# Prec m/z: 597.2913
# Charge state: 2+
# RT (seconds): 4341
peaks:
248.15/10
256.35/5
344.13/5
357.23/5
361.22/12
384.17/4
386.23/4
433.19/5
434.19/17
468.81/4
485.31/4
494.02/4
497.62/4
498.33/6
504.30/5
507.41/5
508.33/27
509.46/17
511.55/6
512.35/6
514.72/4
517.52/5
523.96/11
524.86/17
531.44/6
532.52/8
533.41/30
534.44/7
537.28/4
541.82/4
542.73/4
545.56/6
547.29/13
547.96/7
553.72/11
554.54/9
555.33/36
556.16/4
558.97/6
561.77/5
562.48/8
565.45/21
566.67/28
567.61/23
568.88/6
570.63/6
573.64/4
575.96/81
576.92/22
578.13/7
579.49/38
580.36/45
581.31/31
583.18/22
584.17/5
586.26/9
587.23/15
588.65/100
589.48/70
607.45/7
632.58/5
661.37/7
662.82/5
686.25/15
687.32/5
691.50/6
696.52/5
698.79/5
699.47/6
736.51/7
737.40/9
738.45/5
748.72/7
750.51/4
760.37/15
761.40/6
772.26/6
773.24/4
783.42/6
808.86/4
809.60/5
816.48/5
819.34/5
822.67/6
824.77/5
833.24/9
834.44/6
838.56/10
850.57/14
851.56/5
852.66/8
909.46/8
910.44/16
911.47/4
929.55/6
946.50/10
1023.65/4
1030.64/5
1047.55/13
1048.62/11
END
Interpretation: (carb)-GNENEVFLTK [strong]
Molecular formula: C51H80N14O19; Precursor mass error: -3.7 ppm; Explained intensity: 23%; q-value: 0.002; From protein: Serine protease Do-like HtrA (htrA, O34358); Protein positions: 12-21; Species: Bacillus subtilis; Observed mass: 1192.568 Da
Peak assignments:
248.15 y2
361.22 y3
508.33 y4
607.45 y5
736.51 y6
850.57 y7
547.29 y9(2+)
344.13 b3
587.23 b5
686.25 b6
833.24 b7
946.50 b8
1047.55 b9
588.65 prec-18(2+)
687.32 b6 13C
834.44 b7 13C
851.56 y7 13C

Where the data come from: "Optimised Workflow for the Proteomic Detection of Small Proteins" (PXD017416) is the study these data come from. The analysed material came from Bacillus subtilis subsp. subtilis str. 168. Sample conditions: strain: 168 trp+; material: cells; extract: Lys-C digest; method: LTQ Orbitrap Elite, CID. Fragmentation mode: CID. Low-resolution MS/MS; allow 0.5 m/z on fragment masses.